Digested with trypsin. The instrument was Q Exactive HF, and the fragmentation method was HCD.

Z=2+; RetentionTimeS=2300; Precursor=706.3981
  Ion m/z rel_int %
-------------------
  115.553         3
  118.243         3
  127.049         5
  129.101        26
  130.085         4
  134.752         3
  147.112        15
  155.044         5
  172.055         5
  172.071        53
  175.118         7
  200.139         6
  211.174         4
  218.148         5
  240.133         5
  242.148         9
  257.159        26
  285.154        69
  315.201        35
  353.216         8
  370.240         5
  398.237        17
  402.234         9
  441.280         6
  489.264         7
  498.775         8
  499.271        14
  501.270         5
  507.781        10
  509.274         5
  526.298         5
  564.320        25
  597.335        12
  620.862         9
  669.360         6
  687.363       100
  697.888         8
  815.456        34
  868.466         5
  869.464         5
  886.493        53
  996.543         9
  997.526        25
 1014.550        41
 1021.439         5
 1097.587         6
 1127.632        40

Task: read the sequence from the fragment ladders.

At charge 2+, a precursor m/z of 706.3981 gives a neutral mass of 1410.782 Da.

y-ion series, C-terminus onward, starting at 19.018 (water plus a proton):
y1 147.112: +128.094 = K
y2 218.148: +71.036 = A
y3 315.201: +97.053 = P
y4 402.234: +87.033 = S
y5 489.264: +87.030 = S
y7 687.363: +198.099 = a gap that fits P + T (order open)
y8 815.456: +128.093 = K
y9 886.493: +71.037 = A
y10 1014.550: +128.057 = Q
y11 1127.632: +113.082 = L/I
Interval from the last y ion to the full peptide (MH+): 284.16 = a gap that fits Q + R (order open)

b fragments, read from the N-terminus, starting with one proton (1.007):
b2 172.071: +171.064 = a gap that fits G + N (order open)
b3 285.154: +113.083 = L/I
b4 398.237: +113.083 = L/I
b5 526.298: +128.061 = Q
b6 597.335: +71.037 = A
b ion 1097.587: +500.252 = a stretch that the mass alone does not identify
Delta (MH+ - H2O - last b): 296.19 = a stretch that the mass alone does not identify

So far the sequence reads [171.064]LLQAK[198.099]SSPAK, with masses in place of the unread parts. I and L are not distinguished.

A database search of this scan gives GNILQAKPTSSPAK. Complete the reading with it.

171.064 Da is GN, whose residues add up to 171.064.
198.099 Da is PT, whose residues add up to 198.100.
Whole peptide: calculated 1410.783 Da, measured 1410.782.

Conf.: near certain, 99%
Fragment annotation: {"129.101": "y1-H2O", "130.085": "y1-NH3", "147.112": "y1", "155.044": "b2-NH3", "172.071": "b2", "200.139": "y2-H2O", "218.148": "y2", "242.148": "internal LQ", "257.159": "a3", "285.154": "b3", "315.201": "y3", "370.240": "a4", "398.237": "b4", "402.234": "y4", "441.280": "internal LQAK", "489.264": "y5", "498.775": "y10-H2O^2+", "499.271": "y10-NH3^2+", "507.781": "y10^2+", "509.274": "b5-NH3", "526.298": "b5", "564.320": "y11^2+", "597.335": "b6", "620.862": "y12^2+", "687.363": "y7", "815.456": "y8", "869.464": "y9-NH3", "886.493": "y9", "996.543": "y10-H2O", "997.526": "y10-NH3", "1014.550": "y10", "1097.587": "b11", "1127.632": "y11"}